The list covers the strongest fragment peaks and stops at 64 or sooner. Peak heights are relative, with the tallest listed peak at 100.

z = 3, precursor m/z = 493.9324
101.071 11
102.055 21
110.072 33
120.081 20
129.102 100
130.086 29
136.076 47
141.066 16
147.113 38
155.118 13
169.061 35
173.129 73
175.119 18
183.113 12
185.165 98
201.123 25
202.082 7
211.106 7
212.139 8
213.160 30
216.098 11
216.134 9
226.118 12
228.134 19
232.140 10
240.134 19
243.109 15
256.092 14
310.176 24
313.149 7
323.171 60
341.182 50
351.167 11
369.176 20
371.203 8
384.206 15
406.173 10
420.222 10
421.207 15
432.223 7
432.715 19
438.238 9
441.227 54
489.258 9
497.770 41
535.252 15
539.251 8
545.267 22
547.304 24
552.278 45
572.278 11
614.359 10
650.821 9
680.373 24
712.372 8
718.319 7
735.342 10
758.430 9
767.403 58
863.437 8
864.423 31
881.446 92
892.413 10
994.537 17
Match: EGSLVINSKNQYK (0.99)
Elemental formula: C64H106N18O22 | Calculated mass: 1478.7729 Da | Matched intensity: 75% | Backbone bonds with an ion: 9 of 12 | Source protein: FACT complex subunit SPT16 (SUPT16H, Q9Y5B9) | Order taken from the database: E1-L4
Assignments:
129.102,y1-H2O
185.165,internal-LV-CO
881.446,y7
173.129,internal-SL-CO
767.403,y6
441.227,y7++
136.076,Imm-Y
552.278,y4
497.770,y8++
147.113,y1
169.061,b2-H2O
864.423,y7-NH3
213.160,internal-LV
130.086,y1-NH3
201.123,internal-SL
547.304,y9++
680.373,y5
310.176,y2
102.055,a1
369.176,b4-H2O
432.715,y7-NH3++
228.134,internal-IN
994.537,y8
243.109,internal-NQ
421.207,y3-NH3
384.206,y6++
535.252,y4-NH3
256.092,b3-H2O
183.113,internal-SL-H2O
101.071,Imm-Q
420.222,y3-H2O
406.173,internal-NQY
216.134,internal-SK
489.258,y8-NH3++
438.238,y3
371.203,internal-KNQ
863.437,y7-H2O
202.082,internal-NS
211.106,y3-NH3++
432.223,y7-H2O++

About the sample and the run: Organism: Homo sapiens. Sample conditions: material: fibroblast cells; treatment: interleukin 1-beta; extract: nuclear protein fraction; method: data-dependent LC-MS/MS, Q Exactive, label-free. Proteins were proteolysed with trypsin. Method used for fragmentation: HCD.